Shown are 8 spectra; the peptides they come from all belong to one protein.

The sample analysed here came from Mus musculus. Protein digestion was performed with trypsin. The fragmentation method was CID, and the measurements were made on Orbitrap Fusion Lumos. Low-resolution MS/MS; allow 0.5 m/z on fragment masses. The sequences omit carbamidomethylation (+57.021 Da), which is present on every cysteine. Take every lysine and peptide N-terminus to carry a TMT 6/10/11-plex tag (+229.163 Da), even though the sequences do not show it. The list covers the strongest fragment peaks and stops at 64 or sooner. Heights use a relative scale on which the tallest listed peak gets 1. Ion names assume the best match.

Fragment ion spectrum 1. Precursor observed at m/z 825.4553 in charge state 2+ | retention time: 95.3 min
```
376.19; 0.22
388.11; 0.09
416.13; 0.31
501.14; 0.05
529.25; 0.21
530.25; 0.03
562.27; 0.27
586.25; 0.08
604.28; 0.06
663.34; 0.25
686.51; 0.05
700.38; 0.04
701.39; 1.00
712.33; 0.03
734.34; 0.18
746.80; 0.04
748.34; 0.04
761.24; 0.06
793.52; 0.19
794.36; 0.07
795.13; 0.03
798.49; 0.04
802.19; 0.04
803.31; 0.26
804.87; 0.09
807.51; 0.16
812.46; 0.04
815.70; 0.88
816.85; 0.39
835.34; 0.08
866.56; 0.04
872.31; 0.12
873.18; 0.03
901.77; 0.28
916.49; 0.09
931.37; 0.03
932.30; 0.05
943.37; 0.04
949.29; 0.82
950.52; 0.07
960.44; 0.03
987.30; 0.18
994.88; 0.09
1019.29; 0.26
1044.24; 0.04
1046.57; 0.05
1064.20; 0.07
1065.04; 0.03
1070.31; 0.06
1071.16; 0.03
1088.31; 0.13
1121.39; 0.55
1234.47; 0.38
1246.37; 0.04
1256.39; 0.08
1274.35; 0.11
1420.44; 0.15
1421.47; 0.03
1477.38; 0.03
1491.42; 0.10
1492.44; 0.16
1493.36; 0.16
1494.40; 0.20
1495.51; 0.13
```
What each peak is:
y_1 376.19
a_1 388.11
b_1 416.13
a_2 501.14
b_2 529.25
b_2 M+1 530.25
y_2 562.27
b_3 586.25
y_3 663.34
b_4 701.39
y_4 734.34
b_5-NH3 798.49
y_5 835.34
b_6 916.49
y_6-H2O 931.37
y_6-NH3 932.30
y_6 949.29
b_7 987.30
y_7-H2O 1046.57
b_8-H2O 1070.31
b_8-H2O M+1 1071.16
b_8 1088.31
y_8 1121.39
y_9 1234.47
b_9-H2O 1256.39
b_9 1274.35
Shortlist:
* WLGDNTATWK, 99%

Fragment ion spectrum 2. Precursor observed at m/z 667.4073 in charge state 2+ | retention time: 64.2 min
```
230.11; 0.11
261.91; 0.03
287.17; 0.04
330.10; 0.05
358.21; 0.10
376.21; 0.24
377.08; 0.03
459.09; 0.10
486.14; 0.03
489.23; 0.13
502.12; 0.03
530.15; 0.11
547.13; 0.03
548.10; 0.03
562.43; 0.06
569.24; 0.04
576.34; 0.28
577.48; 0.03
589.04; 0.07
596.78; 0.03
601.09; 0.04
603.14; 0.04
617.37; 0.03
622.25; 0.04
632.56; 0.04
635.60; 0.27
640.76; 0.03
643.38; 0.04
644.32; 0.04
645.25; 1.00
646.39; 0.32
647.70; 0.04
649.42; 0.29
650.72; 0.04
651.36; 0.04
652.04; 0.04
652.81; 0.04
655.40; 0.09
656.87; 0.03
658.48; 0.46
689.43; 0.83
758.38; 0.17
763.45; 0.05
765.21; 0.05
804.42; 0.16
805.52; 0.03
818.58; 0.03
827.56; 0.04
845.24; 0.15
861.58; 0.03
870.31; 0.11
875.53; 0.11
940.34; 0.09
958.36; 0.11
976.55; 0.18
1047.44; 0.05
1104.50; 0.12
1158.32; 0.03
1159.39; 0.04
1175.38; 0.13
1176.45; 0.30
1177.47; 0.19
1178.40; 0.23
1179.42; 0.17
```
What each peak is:
b_1 287.17
a_2 330.10
b_2 358.21
y_1 376.21
y_1 M+1 377.08
b_3 459.09
y_2 489.23
b_4 530.15
y_3 576.34
y_3 M+1 577.48
a_5 617.37
b_5 645.25
b_5 M+1 646.39
parent-H2O^2 658.48
y_4 689.43
b_6 758.38
y_5 804.42
y_5 M+1 805.52
y_6 875.53
b_8 958.36
y_7 976.55
Shortlist:
* GATADISLK, 99%

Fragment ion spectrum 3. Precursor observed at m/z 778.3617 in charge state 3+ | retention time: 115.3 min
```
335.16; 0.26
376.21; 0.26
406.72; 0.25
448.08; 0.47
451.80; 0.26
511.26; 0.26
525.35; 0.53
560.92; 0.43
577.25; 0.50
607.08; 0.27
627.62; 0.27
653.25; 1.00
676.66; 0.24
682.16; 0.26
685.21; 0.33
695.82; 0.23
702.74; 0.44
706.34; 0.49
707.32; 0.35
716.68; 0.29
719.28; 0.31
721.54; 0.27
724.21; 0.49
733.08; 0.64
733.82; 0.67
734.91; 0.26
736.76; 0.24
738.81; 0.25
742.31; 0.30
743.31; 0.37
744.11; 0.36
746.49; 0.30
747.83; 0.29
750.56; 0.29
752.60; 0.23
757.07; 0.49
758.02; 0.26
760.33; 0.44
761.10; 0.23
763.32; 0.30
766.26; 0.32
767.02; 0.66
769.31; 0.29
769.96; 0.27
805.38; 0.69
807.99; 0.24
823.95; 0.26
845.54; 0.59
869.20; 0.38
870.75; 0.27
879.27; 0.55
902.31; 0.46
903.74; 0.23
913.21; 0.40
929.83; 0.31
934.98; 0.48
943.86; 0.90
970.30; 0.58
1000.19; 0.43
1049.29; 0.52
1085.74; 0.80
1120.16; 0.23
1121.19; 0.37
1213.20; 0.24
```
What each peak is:
y_2 335.16
y_3 448.08
b_7^2 451.80
b_9^2 560.92
y_4 577.25
y_9^2 607.08
b_11^2 682.16
b_5 685.21
y_5 706.34
y_11^2 716.68
b_12^2 733.08
b_13-H2O^2 805.38
y_6 869.20
b_14^2 879.27
b_7 902.31
b_15^2 943.86
y_7 970.30
b_16^2 1000.19
b_8 1049.29
Shortlist:
* VGADICGFAQDTYEELCR, 99%

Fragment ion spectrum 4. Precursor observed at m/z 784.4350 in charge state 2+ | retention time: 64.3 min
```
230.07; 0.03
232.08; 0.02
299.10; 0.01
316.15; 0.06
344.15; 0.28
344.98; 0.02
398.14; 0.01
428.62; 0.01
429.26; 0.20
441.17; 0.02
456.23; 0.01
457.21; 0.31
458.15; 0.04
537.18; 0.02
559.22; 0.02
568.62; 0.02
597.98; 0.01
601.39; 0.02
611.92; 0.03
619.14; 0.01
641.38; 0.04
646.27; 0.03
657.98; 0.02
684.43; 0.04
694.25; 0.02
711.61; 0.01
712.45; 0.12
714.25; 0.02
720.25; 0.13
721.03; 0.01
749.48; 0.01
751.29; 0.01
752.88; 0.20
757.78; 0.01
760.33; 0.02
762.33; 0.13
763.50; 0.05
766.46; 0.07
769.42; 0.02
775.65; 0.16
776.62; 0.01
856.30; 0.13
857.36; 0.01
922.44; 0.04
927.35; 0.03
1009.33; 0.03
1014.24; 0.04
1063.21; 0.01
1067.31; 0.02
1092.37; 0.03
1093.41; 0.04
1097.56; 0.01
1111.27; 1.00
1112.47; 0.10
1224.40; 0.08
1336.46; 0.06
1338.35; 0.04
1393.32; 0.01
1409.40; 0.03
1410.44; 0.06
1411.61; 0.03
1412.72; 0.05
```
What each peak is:
y_2 232.08
a_1 316.15
b_1 344.15
a_2 429.26
y_4-NH3 441.17
b_2 457.21
b_3-NH3 537.18
y_5 559.22
b_4 641.38
y_6 646.27
a_5 684.43
b_5 712.45
parent-H2O^2 775.65
y_8 856.30
y_8 M+1 857.36
b_7 922.44
y_9 927.35
b_8 1009.33
y_10 1014.24
b_9-H2O 1092.37
y_11 1111.27
y_11 M+1 1112.47
y_12 1224.40
b_11 1336.46
Shortlist:
* NIPSAPLSTPEGR, 99%

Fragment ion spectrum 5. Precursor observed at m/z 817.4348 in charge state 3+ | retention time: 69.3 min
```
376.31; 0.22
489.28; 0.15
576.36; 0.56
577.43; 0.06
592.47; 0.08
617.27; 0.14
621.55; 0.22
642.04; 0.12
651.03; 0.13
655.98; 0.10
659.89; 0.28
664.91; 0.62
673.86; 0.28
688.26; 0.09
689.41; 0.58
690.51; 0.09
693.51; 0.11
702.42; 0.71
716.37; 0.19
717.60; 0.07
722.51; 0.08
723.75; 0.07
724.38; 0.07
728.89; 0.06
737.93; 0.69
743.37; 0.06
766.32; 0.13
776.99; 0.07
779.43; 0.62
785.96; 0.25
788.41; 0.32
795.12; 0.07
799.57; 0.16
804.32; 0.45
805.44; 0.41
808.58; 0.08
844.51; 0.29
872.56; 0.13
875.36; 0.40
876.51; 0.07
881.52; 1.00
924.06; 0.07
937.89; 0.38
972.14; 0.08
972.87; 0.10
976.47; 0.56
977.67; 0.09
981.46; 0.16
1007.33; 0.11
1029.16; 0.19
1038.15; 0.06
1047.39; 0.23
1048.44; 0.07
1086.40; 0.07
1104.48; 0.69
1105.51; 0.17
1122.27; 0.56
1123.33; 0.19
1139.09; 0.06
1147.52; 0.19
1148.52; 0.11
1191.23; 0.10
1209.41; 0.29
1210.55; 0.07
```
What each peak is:
y_1 376.31
y_2 489.28
y_3 576.36
y_3 M+1 577.43
b_4 617.27
y_10^2 621.55
y_11^2 664.91
b_10^2 673.86
a_5 688.26
y_4 689.41
y_4 M+1 690.51
b_11^2 702.42
b_5 716.37
y_12^2 722.51
b_12-H2O^2 728.89
b_12^2 737.93
b_13-H2O^2 779.43
b_13^2 788.41
y_5 804.32
b_6 844.51
y_6 875.36
y_6 M+1 876.51
b_15^2 881.52
b_16^2 937.89
y_7 976.47
b_17^2 981.46
b_7 1007.33
b_18^2 1038.15
y_8 1047.39
y_8 M+1 1048.44
y_9-H2O 1086.40
y_9 1104.48
y_9 M+1 1105.51
b_8 1122.27
b_8 M+1 1123.33
b_9 1209.41
b_9 M+1 1210.55
Shortlist:
* SVSNVQYDSHGATADISLK, 99%

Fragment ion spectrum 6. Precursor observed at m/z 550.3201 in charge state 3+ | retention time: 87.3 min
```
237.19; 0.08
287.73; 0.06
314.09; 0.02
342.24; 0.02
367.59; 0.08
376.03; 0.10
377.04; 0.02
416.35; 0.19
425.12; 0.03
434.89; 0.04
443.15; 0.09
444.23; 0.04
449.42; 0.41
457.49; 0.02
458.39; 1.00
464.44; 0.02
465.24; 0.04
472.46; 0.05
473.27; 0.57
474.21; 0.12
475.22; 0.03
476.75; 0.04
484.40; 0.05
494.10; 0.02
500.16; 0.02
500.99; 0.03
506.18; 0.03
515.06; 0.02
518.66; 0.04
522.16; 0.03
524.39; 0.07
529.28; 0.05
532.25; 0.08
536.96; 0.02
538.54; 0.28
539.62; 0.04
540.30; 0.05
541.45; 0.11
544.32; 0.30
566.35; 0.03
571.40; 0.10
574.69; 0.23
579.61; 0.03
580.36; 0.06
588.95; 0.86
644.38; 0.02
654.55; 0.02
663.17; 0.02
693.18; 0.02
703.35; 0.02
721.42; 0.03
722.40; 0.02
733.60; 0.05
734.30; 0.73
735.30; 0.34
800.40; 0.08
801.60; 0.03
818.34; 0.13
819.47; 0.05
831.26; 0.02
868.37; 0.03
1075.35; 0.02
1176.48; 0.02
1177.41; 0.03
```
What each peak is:
y_2^2 237.19
y_3^2 287.73
y_1 376.03
y_1 M+1 377.04
b_5^2 416.35
y_6-H2O^2 449.42
y_6^2 458.39
y_2 473.27
y_2 M+1 474.21
b_7^2 538.54
parent-H2O^3 544.32
b_3 571.40
b_8^2 588.95
y_4 721.42
b_4 734.30
b_4 M+1 735.30
y_5 818.34
y_5 M+1 819.47
b_8 1176.48
Shortlist:
* NLNYPPFTPK, 99%

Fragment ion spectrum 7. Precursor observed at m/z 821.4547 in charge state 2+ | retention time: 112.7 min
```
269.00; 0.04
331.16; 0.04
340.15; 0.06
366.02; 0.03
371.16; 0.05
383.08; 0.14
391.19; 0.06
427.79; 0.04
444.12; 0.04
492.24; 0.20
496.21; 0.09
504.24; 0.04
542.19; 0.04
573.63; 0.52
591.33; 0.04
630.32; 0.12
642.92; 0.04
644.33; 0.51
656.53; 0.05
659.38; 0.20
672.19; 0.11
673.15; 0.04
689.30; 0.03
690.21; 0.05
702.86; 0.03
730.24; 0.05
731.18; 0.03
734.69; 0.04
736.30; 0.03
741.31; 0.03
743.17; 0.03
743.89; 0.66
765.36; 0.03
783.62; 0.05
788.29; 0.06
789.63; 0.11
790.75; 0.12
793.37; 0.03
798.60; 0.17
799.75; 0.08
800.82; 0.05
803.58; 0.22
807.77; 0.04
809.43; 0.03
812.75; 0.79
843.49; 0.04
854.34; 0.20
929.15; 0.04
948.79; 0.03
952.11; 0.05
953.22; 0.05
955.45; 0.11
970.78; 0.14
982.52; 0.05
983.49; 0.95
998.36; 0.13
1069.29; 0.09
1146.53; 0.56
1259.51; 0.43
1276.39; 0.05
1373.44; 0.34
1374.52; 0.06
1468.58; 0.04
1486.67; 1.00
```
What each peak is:
y_2 269.00
b_1 331.16
y_3-NH3 366.02
y_3 383.08
b_2 444.12
y_4 496.21
b_4 644.33
y_11^2 656.53
y_5 659.38
b_5 741.31
y_6 788.29
parent-H2O^2 812.75
b_6 854.34
a_7 955.45
b_7 983.49
y_8 998.36
y_9 1069.29
b_8 1146.53
b_9 1259.51
b_10 1373.44
b_10 M+1 1374.52
b_11-H2O 1468.58
b_11 1486.67
Shortlist:
* TLEAPLEYINLH, 99%

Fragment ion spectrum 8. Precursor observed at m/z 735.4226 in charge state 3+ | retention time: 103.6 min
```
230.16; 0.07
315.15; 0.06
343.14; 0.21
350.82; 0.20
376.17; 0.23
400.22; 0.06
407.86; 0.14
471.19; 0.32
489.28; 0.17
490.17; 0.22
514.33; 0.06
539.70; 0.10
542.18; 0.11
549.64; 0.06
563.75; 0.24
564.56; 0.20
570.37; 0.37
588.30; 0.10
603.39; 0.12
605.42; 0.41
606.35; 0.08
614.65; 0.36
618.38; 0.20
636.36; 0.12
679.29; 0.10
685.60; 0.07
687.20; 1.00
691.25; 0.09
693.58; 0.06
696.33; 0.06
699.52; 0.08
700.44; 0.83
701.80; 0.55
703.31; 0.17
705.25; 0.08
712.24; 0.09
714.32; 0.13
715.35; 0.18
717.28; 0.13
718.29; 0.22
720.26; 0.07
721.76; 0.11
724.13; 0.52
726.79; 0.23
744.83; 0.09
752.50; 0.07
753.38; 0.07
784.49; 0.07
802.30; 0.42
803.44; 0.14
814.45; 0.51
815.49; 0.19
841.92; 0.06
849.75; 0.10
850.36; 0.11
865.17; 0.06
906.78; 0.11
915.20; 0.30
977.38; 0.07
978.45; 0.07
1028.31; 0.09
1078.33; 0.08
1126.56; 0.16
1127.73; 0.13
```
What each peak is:
a_1 315.15
b_1 343.14
y_4^2 350.82
y_1 376.17
y_5^2 407.86
y_2-H2O 471.19
y_2 489.28
b_7^2 514.33
y_7^2 539.70
b_8^2 563.75
y_3 603.39
b_9-H2O^2 605.42
b_9^2 614.65
b_10^2 696.33
y_4 700.44
y_10^2 701.80
b_4 715.35
b_5-H2O 784.49
b_5 802.30
b_5 M+1 803.44
y_5 814.45
y_5 M+1 815.49
b_14^2 915.20
y_6 977.38
b_8 1126.56
b_8 M+1 1127.73
Shortlist:
* LLQMSPQVTYNPNLK, 99%

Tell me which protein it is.
Sucrase-isomaltase, intestinal (Mgam, A0A571BF69).